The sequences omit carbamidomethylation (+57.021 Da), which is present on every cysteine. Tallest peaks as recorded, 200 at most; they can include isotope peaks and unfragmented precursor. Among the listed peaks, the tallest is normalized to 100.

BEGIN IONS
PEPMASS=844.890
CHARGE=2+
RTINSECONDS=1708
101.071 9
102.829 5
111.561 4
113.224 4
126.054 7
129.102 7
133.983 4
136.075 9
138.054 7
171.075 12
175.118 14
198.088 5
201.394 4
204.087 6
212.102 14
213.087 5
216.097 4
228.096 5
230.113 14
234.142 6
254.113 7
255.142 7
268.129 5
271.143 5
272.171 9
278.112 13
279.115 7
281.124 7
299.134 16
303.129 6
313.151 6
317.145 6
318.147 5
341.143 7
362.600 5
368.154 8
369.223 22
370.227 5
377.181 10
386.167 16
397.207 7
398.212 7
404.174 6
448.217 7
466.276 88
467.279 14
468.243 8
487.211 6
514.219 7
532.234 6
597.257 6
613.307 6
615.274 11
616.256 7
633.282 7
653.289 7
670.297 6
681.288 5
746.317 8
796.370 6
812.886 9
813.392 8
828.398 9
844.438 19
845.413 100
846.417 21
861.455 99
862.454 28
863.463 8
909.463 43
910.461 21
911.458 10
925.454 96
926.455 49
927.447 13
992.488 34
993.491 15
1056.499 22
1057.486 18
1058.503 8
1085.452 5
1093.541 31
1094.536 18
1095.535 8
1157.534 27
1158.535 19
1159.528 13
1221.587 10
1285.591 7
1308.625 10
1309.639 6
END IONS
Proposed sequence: AGTSSQTMPTNM(ox)PPPR 99%
Modified residues: oxidation on M12
Chemical formula: C68H113N21O25S2
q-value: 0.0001
Species: Homo sapiens
Neutral mass: 1687.765 Da
Order taken from the database: A1-T3, T10-N11
Annotated peaks: [(101.071, "a2"), (175.118, "y1"), (198.088, "int SQ-H2O"), (212.102, "b3-H2O"), (216.097, "int SQ"), (230.113, "b3"), (255.142, "y2-NH3"), (272.171, "y2"), (299.134, "b4-H2O"), (303.129, "int SSQ"), (313.151, "int PTN"), (317.145, "b4"), (369.223, "y3"), (370.227, "y3+i"), (386.167, "b5-H2O"), (404.174, "b5"), (466.276, "y4"), (467.279, "y4+i"), (514.219, "b6-H2O"), (532.234, "b6"), (613.307, "y5"), (615.274, "b7-H2O"), (616.256, "b7-NH3"), (633.282, "b7"), (746.317, "b8-H2O"), (812.886, "parent-CH4SO(2+)"), (813.392, "parent-CH4SO(2+)+i"), (828.398, "y7"), (861.455, "y8-CH4SO"), (862.454, "y8-CH4SO+i"), (863.463, "y8-CH4SO+2i"), (925.454, "y8"), (926.455, "y8+i"), (992.488, "y9-CH4SO"), (993.491, "y9-CH4SO+i"), (1056.499, "y9"), (1093.541, "y10-CH4SO"), (1094.536, "y10-CH4SO+i"), (1095.535, "y10-CH4SO+2i"), (1157.534, "y10"), (1158.535, "y10+i"), (1159.528, "y10+2i"), (1285.591, "y11"), (1308.625, "y12-CH4SO"), (1309.639, "y12-CH4SO+i")]

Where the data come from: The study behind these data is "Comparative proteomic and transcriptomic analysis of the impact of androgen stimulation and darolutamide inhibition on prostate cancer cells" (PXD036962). This one is from Homo sapiens. Conditions of this sample: strain: VCaP; material: prostate cancer cell line. Enzyme used for proteolysis: trypsin. MS2 spectra: HCD, acquired on Q Exactive Plus.